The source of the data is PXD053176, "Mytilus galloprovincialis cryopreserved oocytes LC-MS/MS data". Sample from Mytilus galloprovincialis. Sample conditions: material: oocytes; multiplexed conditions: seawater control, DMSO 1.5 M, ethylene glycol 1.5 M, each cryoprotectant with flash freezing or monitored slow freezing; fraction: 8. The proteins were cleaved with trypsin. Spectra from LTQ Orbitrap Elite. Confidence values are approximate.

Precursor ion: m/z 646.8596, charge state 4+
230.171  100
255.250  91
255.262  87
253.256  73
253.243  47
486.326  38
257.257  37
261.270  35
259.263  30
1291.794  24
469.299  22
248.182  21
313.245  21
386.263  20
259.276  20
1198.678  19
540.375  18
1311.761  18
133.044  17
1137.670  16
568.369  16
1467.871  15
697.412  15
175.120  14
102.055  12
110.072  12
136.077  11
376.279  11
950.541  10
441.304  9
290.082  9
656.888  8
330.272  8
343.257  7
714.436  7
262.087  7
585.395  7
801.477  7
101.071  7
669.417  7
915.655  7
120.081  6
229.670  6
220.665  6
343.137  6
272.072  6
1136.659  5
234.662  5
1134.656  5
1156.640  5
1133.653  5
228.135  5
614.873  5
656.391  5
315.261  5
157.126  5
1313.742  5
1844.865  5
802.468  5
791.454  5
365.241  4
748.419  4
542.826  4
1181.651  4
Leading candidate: QK(+229.16)VEC(+57.02)ENGVLNEFK(+229.16)LYR
Reliability: 99%
Mods: a TMT 6/10/11-plex tag on K2, carbamidomethylation on C5 and a TMT 6/10/11-plex tag on K14; Calculated monoisotopic mass: 2583.3885 Da; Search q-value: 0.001; Organism: Mytilus galloprovincialis; Measured neutral mass: 2583.409 Da
Peak annotations: 101.071 a1; 102.055 E immonium; 120.081 F immonium; 133.044 C(cam) immonium; 136.077 Y immonium; 175.120 y1; 230.171 whole tag; 234.662 b2-H2O^2+; 469.299 b2-NH3; 486.326 b2; 542.826 y6^2+; 568.369 b3-NH3; 585.395 b3; 656.391 y8^2+; 697.412 b4-NH3; 714.436 b4; 748.419 internal-NEFK(+229.16); 791.454 y11^2+; 1181.651 y7-NH3; 1198.678 y7; 1311.761 y8; 1467.871 y10